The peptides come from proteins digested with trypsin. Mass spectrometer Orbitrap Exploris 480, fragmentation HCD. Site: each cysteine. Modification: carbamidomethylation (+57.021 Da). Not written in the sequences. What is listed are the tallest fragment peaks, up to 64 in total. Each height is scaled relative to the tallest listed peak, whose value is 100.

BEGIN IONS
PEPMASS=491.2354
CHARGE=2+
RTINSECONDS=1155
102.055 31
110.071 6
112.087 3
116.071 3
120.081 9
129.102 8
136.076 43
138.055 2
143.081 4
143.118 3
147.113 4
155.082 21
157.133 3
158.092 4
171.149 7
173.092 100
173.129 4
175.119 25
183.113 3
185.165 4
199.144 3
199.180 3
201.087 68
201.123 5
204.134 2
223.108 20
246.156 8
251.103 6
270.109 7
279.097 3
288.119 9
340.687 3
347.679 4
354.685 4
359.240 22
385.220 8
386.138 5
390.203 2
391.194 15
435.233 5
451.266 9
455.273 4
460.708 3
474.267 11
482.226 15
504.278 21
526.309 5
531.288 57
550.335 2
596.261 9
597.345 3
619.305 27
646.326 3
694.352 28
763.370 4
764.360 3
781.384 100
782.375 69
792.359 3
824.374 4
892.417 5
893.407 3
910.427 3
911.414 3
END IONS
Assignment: AESYGDIAR (confidence 99%)
PTMs: none
Calculated mass: 980.4563 Da
Mass error: -0.1 ppm
Explained intensity: 67%
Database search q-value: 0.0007
Neutral mass: 980.456 Da
Residues the ladder does not order: none
Assignments: 175.119 y1; 246.156 y2; 359.240 y3; 474.267 y4; 531.288 y5; 694.352 y6; 347.679 y6^2; 781.384 y7; 391.194 y7^2; 910.427 y8; 201.087 b2; 288.119 b3; 158.092 y1-NH3; 763.370 y7-H2O; 764.360 y7-NH3; 892.417 y8-H2O; 893.407 y8-NH3; 270.109 b3-H2O; 173.092 a2; 482.226 parent-H2O^2; 223.108 internal-SY-CO; 251.103 internal-SY; 102.055 immonium E; 112.087 immonium R-NH3; 136.076 immonium Y
Apparently also in the isolation window: RLDFGGCR (2+, m/z 490.74): 385.220 b3; 596.261 y5; 646.326 b6; 824.374 y7